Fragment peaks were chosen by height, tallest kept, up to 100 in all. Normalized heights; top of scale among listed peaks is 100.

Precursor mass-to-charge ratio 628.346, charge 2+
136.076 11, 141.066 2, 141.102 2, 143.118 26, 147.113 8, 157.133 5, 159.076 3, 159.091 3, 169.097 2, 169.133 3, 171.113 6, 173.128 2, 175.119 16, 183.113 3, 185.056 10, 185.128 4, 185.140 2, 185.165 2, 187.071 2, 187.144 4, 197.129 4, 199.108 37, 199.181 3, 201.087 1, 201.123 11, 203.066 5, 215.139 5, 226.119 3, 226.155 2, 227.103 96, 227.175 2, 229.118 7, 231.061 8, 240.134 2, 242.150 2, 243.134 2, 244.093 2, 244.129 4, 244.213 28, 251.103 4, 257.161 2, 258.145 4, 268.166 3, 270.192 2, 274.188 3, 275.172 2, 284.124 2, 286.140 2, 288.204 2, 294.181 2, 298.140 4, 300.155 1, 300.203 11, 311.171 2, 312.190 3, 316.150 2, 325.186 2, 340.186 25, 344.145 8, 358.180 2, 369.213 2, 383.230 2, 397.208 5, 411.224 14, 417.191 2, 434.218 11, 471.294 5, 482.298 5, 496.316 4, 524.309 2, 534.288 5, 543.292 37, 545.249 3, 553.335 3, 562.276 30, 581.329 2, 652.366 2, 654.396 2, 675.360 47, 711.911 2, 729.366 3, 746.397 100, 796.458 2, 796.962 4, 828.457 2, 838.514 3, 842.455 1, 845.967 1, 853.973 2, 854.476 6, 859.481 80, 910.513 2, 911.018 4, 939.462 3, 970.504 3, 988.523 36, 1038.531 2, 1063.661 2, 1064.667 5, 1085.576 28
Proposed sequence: GLPEIALQC(+57.02)VR, 99%
Mods: carbamidomethylation on C9; Intensity explained: 72%; Bond coverage: 9 of 10; Protein: Coatomer alpha subunit, putative (EHI_088090, A0A8U0WPY0); Protein's organism: Entamoeba histolytica; Observed mass: 1254.677 Da
Ions assigned:
175.119 y_1
274.188 y_2
434.218 y_3
562.276 y_4
675.360 y_5
746.397 y_6
859.481 y_7
988.523 y_8
1085.576 y_9
543.292 y_9++
171.113 b_2
268.166 b_3
397.208 b_4
581.329 b_6
257.161 y_2-NH3
417.191 y_3-NH3
545.249 y_4-NH3
729.366 y_6-NH3
842.455 y_7-NH3
534.288 y_9-H2O++
143.118 a_2
369.213 a_4
553.335 a_6
157.133 IA-CO internal
185.128 IA internal
199.108 PE-CO internal
215.139 EI-CO internal
227.103 PE internal
242.150 LQ internal
243.134 EI internal
340.186 LPE internal
411.224 PEIA internal
524.309 PEIAL internal
652.366 PEIALQ internal

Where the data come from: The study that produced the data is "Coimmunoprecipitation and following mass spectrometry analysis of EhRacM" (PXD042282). Source organism: Entamoeba histolytica HM-1:IMSS. Recorded for this sample: strain: HM-1:IMSS; material: trophozoites; genotype: HA-EhRacM overexpression; treatment: DSP crosslinking; medium: BIS medium; extract: anti-HA co-immunoprecipitation eluate. Proteins were proteolysed with trypsin. The instrument in this experiment was Orbitrap Fusion Lumos.